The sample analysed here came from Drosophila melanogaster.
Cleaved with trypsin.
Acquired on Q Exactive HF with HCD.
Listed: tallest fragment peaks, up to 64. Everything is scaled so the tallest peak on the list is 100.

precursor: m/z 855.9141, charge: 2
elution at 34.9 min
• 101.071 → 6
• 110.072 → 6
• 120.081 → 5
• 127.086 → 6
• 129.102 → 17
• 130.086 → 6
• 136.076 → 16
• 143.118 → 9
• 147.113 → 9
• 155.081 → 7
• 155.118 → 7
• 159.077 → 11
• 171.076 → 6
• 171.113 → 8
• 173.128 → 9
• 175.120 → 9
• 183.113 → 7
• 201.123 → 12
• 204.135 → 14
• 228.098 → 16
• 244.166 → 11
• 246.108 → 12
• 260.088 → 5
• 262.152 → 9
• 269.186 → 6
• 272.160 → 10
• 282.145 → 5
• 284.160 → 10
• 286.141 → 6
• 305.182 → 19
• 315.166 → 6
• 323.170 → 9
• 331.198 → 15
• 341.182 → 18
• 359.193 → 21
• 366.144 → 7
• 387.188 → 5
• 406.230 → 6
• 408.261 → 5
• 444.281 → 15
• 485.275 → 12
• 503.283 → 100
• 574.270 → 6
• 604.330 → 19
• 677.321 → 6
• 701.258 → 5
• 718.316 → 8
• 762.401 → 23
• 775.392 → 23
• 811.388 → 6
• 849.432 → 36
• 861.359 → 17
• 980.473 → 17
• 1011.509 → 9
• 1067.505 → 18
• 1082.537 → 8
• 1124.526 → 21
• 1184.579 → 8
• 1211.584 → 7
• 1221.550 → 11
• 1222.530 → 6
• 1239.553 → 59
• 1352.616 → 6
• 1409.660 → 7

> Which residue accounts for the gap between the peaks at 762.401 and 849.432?
The residue matching the gap of 87.031 is serine (S), residue mass 87.032.

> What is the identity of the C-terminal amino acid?
It is lysine (K).

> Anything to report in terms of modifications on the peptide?
Yes. To be listed: deamidation on N6.

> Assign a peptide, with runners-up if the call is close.
LSTGLN[+0.9840]GSMSGTTPTTGK
Match confidence: 99%
Other candidates: -

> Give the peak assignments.
147.113 → y1 +K
204.135 → y2 +G
305.182 → y3 +T
406.230 → y4 +T
503.283 → y5 +P
604.330 → y6 +T
762.401 → y8 +GT
849.432 → y9 +S
980.473 → y10 +M
1067.505 → y11 +S
1124.526 → y12 +G
1239.553 → y13 +N[+0.9840]
1409.660 → y15 +GL
201.123 → b2 +LS
359.193 → b4 +TG
129.102 → y1-18
130.086 → y1-17
485.275 → y5-18
1221.550 → y13-18
1222.530 → y13-17
183.113 → b2-18
284.160 → b3-18
341.182 → b4-18
173.128 → a2
331.198 → a4
143.118 → int GL-28
159.077 → int TG
171.113 → int GL
228.098 → int STG-18
246.108 → int STG
260.088 → int N[+0.9840]GS
272.160 → int TGL
286.141 → int GLN[+0.9840]
387.188 → int TGLN[+0.9840]

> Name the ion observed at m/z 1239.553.
That's y13 at m/z 1239.553, in other words the last 13 residues (NGSMSGTTPTTGK), charge 1+.

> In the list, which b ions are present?
b2 and b4.

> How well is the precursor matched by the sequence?
With a calculated m/z of 855.9144, the error comes to -0.3 ppm.